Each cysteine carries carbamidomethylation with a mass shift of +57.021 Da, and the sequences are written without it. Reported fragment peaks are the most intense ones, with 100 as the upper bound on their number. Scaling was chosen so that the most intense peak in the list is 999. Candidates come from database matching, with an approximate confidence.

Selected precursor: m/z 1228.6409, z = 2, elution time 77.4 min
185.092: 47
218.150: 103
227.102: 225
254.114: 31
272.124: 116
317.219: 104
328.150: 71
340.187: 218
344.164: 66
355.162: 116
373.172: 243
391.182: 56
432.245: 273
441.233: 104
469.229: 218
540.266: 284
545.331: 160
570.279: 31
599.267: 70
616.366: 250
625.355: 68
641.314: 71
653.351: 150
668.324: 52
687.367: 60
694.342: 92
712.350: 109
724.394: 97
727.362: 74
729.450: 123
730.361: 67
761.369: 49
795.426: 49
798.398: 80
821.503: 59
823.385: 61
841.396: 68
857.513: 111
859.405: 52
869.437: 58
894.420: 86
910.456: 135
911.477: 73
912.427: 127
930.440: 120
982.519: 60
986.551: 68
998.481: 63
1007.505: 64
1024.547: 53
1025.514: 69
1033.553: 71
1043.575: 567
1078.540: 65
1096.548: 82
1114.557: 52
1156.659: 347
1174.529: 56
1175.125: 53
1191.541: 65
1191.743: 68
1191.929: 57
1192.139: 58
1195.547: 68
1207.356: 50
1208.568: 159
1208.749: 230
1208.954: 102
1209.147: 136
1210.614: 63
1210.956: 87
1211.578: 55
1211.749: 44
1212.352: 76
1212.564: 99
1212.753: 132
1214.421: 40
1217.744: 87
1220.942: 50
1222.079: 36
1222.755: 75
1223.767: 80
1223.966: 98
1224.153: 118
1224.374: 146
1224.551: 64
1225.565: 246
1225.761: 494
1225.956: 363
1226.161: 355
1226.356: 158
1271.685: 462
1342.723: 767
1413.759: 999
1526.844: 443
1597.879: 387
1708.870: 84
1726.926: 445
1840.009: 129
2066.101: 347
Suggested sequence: TSTTPEIEALAADIGEQIAIDVAK
Confidence: 99%
Error: -0.9 ppm
Cleavages seen: 18 of 23
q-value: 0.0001
Source protein: Thylakoid-associated protein slr0729 (slr0729, P72673)
Position in protein: 2-25
Organism: Synechocystis sp.
Measured neutral mass: 2455.267 Da
Ion assignments:
218.150,y2
317.219,y3
432.245,y4
545.331,y5
616.366,y6
729.450,y7
857.513,y8
986.551,y9
1043.575,y10
1156.659,y11
1271.685,y12
1342.723,y13
1413.759,y14
1526.844,y15
1597.879,y16
1726.926,y17
1840.009,y18
2066.101,y20
1033.553,y20++
391.182,b4
730.361,b7
859.405,b8
930.440,b9
1114.557,b11
1024.547,y20-H2O++
272.124,b3-H2O
373.172,b4-H2O
599.267,b6-H2O
712.350,b7-H2O
841.396,b8-H2O
912.427,b9-H2O
1025.514,b10-H2O
1096.548,b11-H2O
227.102,int PE
328.150,int TPE
340.187,int PEI
441.233,int TPEI
469.229,int PEIE
540.266,int PEIEA
653.351,int PEIEAL

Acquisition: Taxon: Synechocystis sp. PCC 6803 substr. GT-I. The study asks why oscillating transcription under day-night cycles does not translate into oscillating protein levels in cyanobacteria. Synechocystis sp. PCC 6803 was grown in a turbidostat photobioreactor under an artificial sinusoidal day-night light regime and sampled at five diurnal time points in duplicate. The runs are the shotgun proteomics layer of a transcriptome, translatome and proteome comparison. Sample conditions: strain: PCC 6803 substrain GT-I; material: cells; medium: BG-11; setting: turbidostat photobioreactor, artificial day-night light regime, 7% CO2. Cleaved with trypsin. Data were collected with HCD fragmentation on Q Exactive HF.